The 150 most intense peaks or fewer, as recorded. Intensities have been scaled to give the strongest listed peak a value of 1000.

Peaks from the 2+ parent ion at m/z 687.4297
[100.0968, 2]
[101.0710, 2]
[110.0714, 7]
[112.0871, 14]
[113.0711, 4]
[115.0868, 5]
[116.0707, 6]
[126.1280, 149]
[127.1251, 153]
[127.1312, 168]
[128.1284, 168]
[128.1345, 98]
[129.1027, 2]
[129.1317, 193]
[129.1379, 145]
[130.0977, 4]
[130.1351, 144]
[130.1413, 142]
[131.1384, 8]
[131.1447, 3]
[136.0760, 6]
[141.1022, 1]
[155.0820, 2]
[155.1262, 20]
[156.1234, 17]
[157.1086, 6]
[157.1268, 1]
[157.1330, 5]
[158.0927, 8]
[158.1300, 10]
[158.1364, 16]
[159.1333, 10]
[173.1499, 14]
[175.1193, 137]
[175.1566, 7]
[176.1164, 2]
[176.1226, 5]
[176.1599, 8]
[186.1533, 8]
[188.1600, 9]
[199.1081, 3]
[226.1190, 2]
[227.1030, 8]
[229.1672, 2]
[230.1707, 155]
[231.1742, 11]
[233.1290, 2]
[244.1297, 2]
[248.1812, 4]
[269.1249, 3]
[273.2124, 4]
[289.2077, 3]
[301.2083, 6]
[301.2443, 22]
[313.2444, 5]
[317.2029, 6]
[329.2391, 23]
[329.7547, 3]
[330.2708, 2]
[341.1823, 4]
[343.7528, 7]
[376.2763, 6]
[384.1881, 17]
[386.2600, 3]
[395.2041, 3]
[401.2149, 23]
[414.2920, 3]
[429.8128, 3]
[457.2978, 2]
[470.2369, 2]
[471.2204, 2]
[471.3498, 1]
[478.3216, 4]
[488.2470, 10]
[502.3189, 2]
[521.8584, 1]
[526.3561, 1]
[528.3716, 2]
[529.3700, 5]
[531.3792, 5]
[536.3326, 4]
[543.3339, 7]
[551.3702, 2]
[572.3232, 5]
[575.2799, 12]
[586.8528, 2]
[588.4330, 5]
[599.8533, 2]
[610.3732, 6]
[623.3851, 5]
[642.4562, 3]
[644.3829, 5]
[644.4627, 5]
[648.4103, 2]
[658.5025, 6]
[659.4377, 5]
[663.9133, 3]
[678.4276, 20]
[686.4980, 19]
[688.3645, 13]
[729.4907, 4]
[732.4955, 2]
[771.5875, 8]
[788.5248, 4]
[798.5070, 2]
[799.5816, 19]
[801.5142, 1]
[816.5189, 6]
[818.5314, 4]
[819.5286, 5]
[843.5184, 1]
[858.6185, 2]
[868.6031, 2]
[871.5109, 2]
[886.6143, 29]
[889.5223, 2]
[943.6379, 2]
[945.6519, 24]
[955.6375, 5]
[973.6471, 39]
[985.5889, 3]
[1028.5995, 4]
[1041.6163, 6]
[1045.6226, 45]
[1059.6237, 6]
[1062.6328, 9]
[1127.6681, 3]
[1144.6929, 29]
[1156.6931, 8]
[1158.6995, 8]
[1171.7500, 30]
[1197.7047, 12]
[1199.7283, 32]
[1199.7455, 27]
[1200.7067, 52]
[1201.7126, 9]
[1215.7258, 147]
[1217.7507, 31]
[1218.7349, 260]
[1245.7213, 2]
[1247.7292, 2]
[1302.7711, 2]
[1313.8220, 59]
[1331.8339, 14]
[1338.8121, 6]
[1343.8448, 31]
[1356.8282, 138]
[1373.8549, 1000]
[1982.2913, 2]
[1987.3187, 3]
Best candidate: [+229.1629]-VK[+229.1629]LSSPER
Estimated confidence: 0.98
Alternatives: nothing close
Theoretical neutral mass: 1372.8444 Da | Error: +0.3 ppm | Intensity explained: 71%
Explained peaks: [(1373.8549, "precursor+"), (129.1317, "tag reporter"), (128.1284, "tag reporter"), (127.1312, "tag reporter"), (230.1707, "tag ion"), (127.1251, "tag reporter"), (126.1280, "tag reporter"), (129.1379, "tag reporter"), (130.1351, "tag reporter"), (130.1413, "tag reporter"), (175.1193, "y1+"), (128.1345, "tag reporter"), (1045.6226, "y7+"), (973.6471, "b5+"), (1171.7500, "a7+"), (886.6143, "b4+"), (1199.7455, "b7+"), (945.6519, "a5+"), (329.2391, "b1+"), (401.2149, "y3+"), (301.2443, "a1+"), (678.4276, "precursor-H2O++"), (799.5816, "b3+"), (384.1881, "y3-NH3+"), (112.0871, "immonium R-NH3"), (575.2799, "y5+"), (231.1742, "tag ion isotope"), (488.2470, "y4+"), (158.0927, "y1-NH3+"), (771.5875, "a3+"), (131.1384, "tag reporter"), (157.1086, "y1-H2O+"), (658.5025, "a2+"), (176.1226, "y1+ isotope"), (955.6375, "b5-H2O+"), (478.3216, "b5-H2O++"), (1028.5995, "y7-NH3+"), (131.1447, "tag reporter"), (858.6185, "a4+"), (470.2369, "y4-H2O+"), (868.6031, "b4-H2O+"), (471.2204, "y4-NH3+")]

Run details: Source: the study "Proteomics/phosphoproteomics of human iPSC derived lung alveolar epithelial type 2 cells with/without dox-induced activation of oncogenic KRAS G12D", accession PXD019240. The sample was sourced from Homo sapiens. Conditions of this sample: strain: iPSC line with NKX2-1 GFP and SFTPC tdTomato reporters; material: iPSC-derived alveolar epithelial type 2 cells; genotype: doxycycline-inducible KRAS G12D in AAVS1; extract: whole proteome; tmt mix: doxycycline vs vehicle. The proteins were cleaved with trypsin. These spectra were measured on Q Exactive HF-X. Note that fragments of known charge are reported as if singly charged.